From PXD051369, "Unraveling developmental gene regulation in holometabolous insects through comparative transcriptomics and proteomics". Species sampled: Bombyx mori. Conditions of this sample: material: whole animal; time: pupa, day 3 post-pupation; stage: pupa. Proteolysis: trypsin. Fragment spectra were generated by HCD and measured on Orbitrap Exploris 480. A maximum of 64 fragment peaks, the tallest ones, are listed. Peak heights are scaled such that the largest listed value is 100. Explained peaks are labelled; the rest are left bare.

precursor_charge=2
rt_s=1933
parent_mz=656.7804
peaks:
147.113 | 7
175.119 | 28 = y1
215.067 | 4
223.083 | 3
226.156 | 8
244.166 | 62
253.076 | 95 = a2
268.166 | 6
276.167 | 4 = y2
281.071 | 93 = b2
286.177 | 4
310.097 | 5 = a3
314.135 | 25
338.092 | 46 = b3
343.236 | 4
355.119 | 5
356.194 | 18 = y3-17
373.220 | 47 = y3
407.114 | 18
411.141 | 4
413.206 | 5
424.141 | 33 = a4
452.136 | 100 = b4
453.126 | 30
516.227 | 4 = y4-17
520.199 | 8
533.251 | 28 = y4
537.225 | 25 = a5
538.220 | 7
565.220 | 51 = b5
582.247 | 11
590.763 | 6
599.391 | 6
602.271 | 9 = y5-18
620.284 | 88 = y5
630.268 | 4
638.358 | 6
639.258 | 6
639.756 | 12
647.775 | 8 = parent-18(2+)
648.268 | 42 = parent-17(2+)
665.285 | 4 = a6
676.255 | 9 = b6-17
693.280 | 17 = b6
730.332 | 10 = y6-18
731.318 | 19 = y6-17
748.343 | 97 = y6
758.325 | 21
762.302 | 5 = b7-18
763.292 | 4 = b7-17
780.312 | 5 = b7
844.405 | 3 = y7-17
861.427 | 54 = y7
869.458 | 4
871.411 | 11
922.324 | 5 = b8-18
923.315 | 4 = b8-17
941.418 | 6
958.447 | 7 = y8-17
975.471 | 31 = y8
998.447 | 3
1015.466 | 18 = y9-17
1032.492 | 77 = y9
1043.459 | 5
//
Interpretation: C[Pyro-carbamidomethyl]HGNLQSC[Carbamidomethyl]PTR, probability 75%; anything else, probability 25%
Neutral mass: 1311.546 Da